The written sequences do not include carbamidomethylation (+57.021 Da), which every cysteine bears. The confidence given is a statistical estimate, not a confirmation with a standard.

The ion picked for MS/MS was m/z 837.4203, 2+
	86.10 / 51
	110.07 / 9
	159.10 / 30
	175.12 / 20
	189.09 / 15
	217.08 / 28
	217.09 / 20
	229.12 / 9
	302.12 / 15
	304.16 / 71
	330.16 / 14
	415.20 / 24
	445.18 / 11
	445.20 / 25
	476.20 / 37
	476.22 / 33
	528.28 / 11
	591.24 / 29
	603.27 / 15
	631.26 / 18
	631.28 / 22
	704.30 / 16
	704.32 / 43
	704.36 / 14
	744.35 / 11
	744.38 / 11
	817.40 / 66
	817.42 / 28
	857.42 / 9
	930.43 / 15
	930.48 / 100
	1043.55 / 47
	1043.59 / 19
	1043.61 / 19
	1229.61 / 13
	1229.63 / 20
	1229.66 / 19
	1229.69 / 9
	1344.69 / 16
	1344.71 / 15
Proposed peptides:
- TDLDWILLLDGDER (99%)
Monoisotopic mass: 1672.8308 Da
Explained intensity: 60%
Bond coverage: 11 of 13
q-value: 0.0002
Peak annotations:
- 86.10: immonium L/I
- 175.12: y1+
- 217.08: b2+
- 229.12: internal DL
- 304.16: y2+
- 330.16: b3+
- 415.20: internal LDW
- 445.20: b4+
- 476.22: y4+
- 591.24: y5+
- 631.28: b5+
- 704.32: y6+
- 744.35: b6+
- 817.40: y7+
- 930.48: y8+
- 1043.59: y9+
- 1229.66: y10+
- 1344.69: y11+

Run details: Material from Streptomyces globisporus was analysed. Streptomyces isolates from the rhizosphere of wild medicinal plants are screened for novel bioactive compounds, with shotgun proteomics used to support discovery and characterization. Isolates were grown in ISP-4 broth for three days and their intracellular proteins were profiled. Experimental condition: material: mycelium; setting: rhizosphere isolate of wild medicinal plants; medium: ISP-4 broth; time: 3 days growth; extract: intracellular proteins, tryptic digest. Peptides were produced with trypsin as the protease. The measurements were made on TripleTOF 5600.